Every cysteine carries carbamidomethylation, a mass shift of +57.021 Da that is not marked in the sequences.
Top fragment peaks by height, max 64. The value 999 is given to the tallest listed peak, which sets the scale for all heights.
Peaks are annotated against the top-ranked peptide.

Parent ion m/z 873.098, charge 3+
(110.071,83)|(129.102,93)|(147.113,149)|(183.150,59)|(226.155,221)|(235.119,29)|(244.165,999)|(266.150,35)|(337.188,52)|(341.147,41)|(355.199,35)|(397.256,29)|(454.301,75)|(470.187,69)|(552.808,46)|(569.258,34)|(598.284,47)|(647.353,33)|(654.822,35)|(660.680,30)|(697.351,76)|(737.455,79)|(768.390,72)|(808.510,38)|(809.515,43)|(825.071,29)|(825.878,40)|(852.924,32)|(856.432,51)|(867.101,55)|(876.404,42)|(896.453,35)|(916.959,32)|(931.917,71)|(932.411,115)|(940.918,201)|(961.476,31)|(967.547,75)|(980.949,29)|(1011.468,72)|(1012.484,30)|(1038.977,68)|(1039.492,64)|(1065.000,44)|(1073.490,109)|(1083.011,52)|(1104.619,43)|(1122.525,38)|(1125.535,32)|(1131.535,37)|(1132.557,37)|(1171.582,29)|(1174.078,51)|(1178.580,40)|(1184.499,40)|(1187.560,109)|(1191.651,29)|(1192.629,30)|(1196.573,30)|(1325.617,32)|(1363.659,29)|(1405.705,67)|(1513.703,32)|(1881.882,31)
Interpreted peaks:
y1 +K	147.113
y2 +P	244.165
y4 +PI	454.301
y7 +PVS	737.455
y9 +TE	967.547
y10 +H	1104.619
y10^2	552.808
y11 +S	1191.651
b2 +KP	226.155
b3 +E	355.199
b4^2 +N	235.119
b5 +E	598.284
b6 +V	697.351
b7 +A	768.390
b8 +Q	896.453
b9 +N[Deamidated]	1011.468
b11 +GG	1125.535
b12 +A	1196.573
b13 +E	1325.617
b15 +TS	1513.703
b16^2 +H	825.878
b17^2 +T	876.404
b18^2 +E	940.918
b20^2 +PV	1038.977
b23^2 +SPI	1187.560
y1-H2O	129.102
y17-NH3^2	852.924
b3-H2O	337.188
b18-H2O^2	931.917
b18-NH3^2	932.411
b21-H2O^2	1073.490
b22-NH3^2	1122.525
precursor-H2O^3	867.101
internal PEN	341.147
internal PENE	470.187
internal PENEV	569.258
imm(H)	110.071
Peptide call: KPENEVAQN[Deamidated]GGAETSHTEPVSPIPK
Probability correct: 98%
Elemental formula: C111H177N31O42; Calculated mass: 2616.2667 Da; Intensity explained: 77%; Cleavages seen: 20 of 24

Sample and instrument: This sample is of Homo sapiens origin. The sample: clinical group: histologically normal; time: adult; material: CD8+ T cells; extract: SDS-PAGE gel protein fractionation; method: gel fractionation, LTQ Orbitrap Elite; fraction: 06. The peptides come from proteins digested with trypsin. Precursors were fragmented using HCD.